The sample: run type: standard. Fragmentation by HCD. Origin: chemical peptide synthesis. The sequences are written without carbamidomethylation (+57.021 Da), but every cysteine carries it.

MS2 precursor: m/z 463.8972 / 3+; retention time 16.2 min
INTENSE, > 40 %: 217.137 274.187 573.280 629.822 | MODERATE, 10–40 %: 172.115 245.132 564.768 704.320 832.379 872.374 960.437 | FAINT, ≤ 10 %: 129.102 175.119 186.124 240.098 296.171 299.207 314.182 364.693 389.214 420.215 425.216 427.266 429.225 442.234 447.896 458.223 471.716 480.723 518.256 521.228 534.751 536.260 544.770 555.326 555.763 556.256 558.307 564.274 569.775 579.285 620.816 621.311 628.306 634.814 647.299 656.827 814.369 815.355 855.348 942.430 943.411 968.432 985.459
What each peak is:
175.119	y1
274.187	y2
389.214	y3
518.256	y4
647.299	y5
704.320	y6
832.379	y7
960.437	y8
480.723	y8 2+
544.770	y9 2+
573.280	y10 2+
629.822	y11 2+
420.215	y11 3+
245.132	b2
558.307	b5
814.369	y7-H2O
815.355	y7-NH3
942.430	y8-H2O
943.411	y8-NH3
471.716	y8-H2O 2+
536.260	y9-NH3 2+
564.274	y10-H2O 2+
564.768	y10-NH3 2+
620.816	y11-H2O 2+
621.311	y11-NH3 2+
217.137	a2
458.223	precursor-NH3 3+
186.124	int GK
299.207	int LGK
314.182	int GKQ
427.266	int LGKQ
Candidates:
#1 MLGKQQGEEDVR - 99%
Theoretical neutral mass: 1388.6718 Da
Bonds covered: 11 of 11
Precursor neutral mass: 1388.670 Da
Residues whose order the peaks leave open: none